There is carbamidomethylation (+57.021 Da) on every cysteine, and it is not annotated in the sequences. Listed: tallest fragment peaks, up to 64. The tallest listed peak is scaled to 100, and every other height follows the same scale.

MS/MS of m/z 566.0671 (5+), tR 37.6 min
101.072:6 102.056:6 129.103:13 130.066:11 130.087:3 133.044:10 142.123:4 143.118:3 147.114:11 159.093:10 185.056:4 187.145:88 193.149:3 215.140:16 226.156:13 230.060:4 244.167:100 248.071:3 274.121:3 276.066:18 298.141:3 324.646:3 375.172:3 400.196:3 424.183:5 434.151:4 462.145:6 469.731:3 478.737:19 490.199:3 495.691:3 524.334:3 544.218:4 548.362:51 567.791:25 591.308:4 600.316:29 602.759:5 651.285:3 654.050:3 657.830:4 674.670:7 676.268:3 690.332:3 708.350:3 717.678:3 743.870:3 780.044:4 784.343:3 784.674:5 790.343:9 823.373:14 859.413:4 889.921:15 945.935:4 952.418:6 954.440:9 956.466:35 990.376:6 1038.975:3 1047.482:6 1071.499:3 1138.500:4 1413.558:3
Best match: TICDWEGGREPPNDPCLRGEKDPK
Certainty: 0.99
Modified residues: only the fixed ones
Calculated monoisotopic mass: 2825.2861 Da
Share of listed intensity explained: 57%
Backbone bonds with an ion: 12 of 23
Protein match: Cytoplasmic FMR1-interacting protein 2 (CYFIP2, Q96F07)
Position in protein: 516-539
Observed mass: 2825.299 Da
Residues the ladder does not order: T1-I2, G7-E10, P12-N13, P15-K21
Identified fragments: 102.056 [imm E], 129.103 [y1-H2O], 130.087 [y1-NH3], 133.044 [imm C(cam)], 147.114 [y1], 159.093 [imm W], 187.145 [a2], 215.140 [b2], 226.156 [y2-H2O], 244.167 [y2], 248.071 [CD-CO internal], 274.121 [IC internal], 276.066 [CD internal], 375.172 [b3], 400.196 [EGGR internal], 424.183 [PPND internal], 462.145 [CDW internal], 490.199 [b4], 591.308 [y10-H2O 2+], 600.316 [y10 2+], 602.759 [b10 2+], 651.285 [b11 2+], 657.830 [y11 2+], 674.670 [y18 3+], 717.678 [y19 3+], 823.373 [b21 3+]

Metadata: The biological material was derived from Homo sapiens. Sample details: extract: whole proteome; method: triplex SILAC (light/medium/heavy), basic reversed-phase fractionation, Q Exactive; silac mix: light DMSO, medium lenalidomide 1 uM, heavy lenalidomide 10 uM; fraction: 15. Proteolysis was carried out with trypsin. Fragmentation mode: HCD.